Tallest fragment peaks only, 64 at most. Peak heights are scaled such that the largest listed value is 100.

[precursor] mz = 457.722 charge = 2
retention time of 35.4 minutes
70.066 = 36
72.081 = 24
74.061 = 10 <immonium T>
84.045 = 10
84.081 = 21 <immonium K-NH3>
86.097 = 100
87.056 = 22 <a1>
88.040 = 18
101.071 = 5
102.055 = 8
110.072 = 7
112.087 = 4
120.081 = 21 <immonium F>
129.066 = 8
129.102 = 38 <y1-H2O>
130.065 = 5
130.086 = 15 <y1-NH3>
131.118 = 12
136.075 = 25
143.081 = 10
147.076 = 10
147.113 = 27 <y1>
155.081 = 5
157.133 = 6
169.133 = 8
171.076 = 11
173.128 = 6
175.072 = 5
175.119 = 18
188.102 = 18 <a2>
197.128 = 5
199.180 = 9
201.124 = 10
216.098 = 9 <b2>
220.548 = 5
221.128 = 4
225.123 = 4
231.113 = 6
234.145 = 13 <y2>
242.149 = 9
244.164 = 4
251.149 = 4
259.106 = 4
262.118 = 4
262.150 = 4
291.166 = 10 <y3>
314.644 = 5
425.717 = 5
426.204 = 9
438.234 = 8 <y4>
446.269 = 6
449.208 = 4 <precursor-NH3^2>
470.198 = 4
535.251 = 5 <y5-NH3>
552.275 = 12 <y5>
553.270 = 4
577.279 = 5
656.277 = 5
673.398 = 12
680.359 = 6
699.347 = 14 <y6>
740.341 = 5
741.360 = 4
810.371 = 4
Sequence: NTFNFGSK 0.99
Mods: none
Share of listed intensity explained: 34%
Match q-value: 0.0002
Organism: Homo sapiens
Measured neutral mass: 913.429 Da

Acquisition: The sample comes from Homo sapiens. The sample: strain: HEK293; material: cell lysate; extract: GFP-Trap affinity pull-down. Proteins were proteolysed with trypsin. Fragment spectra were generated by HCD and measured on Q Exactive HF-X.